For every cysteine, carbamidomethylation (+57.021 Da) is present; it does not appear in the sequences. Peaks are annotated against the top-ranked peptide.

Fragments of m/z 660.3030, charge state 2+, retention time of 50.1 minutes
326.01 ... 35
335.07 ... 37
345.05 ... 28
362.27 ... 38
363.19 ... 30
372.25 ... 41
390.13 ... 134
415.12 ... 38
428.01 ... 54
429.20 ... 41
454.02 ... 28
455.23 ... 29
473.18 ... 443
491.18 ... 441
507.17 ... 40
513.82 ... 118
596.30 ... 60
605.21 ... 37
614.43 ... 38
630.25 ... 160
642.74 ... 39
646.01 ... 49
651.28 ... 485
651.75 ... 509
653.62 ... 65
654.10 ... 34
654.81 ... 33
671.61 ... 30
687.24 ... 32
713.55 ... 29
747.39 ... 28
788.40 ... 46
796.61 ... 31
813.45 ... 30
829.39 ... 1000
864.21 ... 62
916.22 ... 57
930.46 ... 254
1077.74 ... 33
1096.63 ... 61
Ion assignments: 335.07 = y2, 362.27 = a5, 372.25 = b5-H2O, 390.13 = b5, 415.12 = y7(2+), 473.18 = b6-H2O, 491.18 = b6, 507.17 = y4, 596.30 = y11(2+), 651.75 = parent-H2O(2+), 813.45 = b9, 829.39 = y7, 930.46 = y8
Candidate: GAGGFTPPQATCR [99%]
Calculated mass: 1318.6088 Da
Matched intensity: 64%
Bonds covered: 5 of 12
Precursor neutral mass: 1318.591 Da
Order taken from the database: G1-A2, G3-F5, P7-Q9, A10-T11, C12-R13

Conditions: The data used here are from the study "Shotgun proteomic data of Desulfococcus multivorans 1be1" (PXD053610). Source organism: Desulfococcus multivorans DSM 2059. Sample details: strain: 1be1 (DSM 2059); material: cells; extract: whole-cell lysate, tryptic digest (soluble proteins, shotgun). The digestion used trypsin. MS used: Bruker Daltonics amaZon series. Low-resolution MS/MS; allow 0.5 m/z on fragment masses.